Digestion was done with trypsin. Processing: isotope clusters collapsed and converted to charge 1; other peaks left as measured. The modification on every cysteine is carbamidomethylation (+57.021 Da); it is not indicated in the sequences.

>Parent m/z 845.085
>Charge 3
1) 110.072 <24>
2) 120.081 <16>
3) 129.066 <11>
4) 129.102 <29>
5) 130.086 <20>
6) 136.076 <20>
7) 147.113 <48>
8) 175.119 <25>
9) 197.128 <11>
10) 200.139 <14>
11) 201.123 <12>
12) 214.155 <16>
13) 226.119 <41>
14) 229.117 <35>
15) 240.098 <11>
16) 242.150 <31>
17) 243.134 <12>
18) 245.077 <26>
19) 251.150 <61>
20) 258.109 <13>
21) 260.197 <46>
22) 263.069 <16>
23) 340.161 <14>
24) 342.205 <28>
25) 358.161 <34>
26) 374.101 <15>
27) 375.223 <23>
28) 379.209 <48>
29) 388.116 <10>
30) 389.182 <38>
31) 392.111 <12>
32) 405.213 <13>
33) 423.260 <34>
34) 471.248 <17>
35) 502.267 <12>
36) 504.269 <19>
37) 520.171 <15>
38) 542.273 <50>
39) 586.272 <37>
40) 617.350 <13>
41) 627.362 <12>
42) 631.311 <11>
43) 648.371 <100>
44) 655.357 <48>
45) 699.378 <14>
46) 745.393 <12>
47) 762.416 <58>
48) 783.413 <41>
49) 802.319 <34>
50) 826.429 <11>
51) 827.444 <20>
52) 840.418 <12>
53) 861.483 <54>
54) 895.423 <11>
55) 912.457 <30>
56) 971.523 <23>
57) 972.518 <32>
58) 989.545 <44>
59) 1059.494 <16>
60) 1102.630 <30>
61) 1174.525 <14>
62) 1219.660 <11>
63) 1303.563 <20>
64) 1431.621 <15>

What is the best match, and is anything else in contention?
- LHQYIQEM[Oxidation]DEQIQVNPQYIK 0.99

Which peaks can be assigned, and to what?
147.113 → y1
260.197 → y2
423.260 → y3
648.371 → y5
762.416 → y6
861.483 → y7
989.545 → y8
1102.630 → y9
251.150 → b2
379.209 → b3
542.273 → b4
655.357 → b5
783.413 → b6
912.457 → b7
1059.494 → b8
1174.525 → b9
1303.563 → b10
1431.621 → b11
129.102 → y1-18
130.086 → y1-17
745.393 → y6-17
972.518 → y8-17
895.423 → b7-17
627.362 → a5
214.155 → int IQ-28
226.119 → int PQ
240.098 → int QE-18
242.150 → int IQ
245.077 → int DE
258.109 → int QE
263.069 → int M[Oxidation]D
340.161 → int NPQ
374.101 → int EM[Oxidation]D-18
389.182 → int PQY
392.111 → int EM[Oxidation]D
405.213 → int QYI
502.267 → int PQYI
520.171 → int QEM[Oxidation]D
110.072 → imm. H
136.076 → imm. Y

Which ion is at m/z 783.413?
It is b6 at m/z 783.413: the first 6 residues (LHQYIQ), charge 1+.